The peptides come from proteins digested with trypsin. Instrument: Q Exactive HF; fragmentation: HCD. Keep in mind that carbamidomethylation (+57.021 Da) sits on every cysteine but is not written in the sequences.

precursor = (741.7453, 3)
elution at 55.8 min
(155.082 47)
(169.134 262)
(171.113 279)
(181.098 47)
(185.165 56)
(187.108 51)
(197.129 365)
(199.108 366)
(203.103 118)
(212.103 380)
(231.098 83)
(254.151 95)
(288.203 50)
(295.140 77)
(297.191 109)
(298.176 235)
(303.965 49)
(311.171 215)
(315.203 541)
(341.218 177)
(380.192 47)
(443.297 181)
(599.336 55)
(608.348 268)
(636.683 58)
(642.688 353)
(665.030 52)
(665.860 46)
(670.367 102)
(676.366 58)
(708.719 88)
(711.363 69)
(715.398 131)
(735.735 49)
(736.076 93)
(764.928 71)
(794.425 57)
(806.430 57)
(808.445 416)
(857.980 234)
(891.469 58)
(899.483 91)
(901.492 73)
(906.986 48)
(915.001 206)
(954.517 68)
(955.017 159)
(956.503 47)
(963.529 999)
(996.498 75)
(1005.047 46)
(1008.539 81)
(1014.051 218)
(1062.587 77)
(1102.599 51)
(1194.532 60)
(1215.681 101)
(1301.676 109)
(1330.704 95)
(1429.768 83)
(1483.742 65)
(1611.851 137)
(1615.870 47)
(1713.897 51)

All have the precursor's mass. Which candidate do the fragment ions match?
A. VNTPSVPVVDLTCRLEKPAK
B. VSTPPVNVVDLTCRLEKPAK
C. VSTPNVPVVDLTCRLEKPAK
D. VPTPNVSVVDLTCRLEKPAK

D, peptide VPTPNVSVVDLTCRLEKPAK.

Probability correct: 99%
Interpreted peaks:
169.134  a2
171.113  internal PT-28
181.098  internal PT-18
187.108  internal VS
197.129  b2
199.108  internal PT
212.103  internal PN
297.191  y3-18
298.176  b3
311.171  internal PNV
315.203  y3
443.297  y4
599.336  y10-18^2+
608.348  b6
642.688  y17^3+
665.860  y11^2+
676.366  y18^3+
708.719  y19^3+
715.398  y12^2+
735.735  p-18^3+
736.076  p-17^3+
764.928  y13^2+
808.445  y14^2+
857.980  y15^2+
915.001  y16^2+
954.517  y17-18^2+
955.017  b17^2+
963.529  y17^2+
1005.047  y18-18^2+
1008.539  b10
1014.051  y18^2+
1062.587  y19^2+
1102.599  y9
1215.681  y10
1330.704  y11
1429.768  y12
1615.870  y14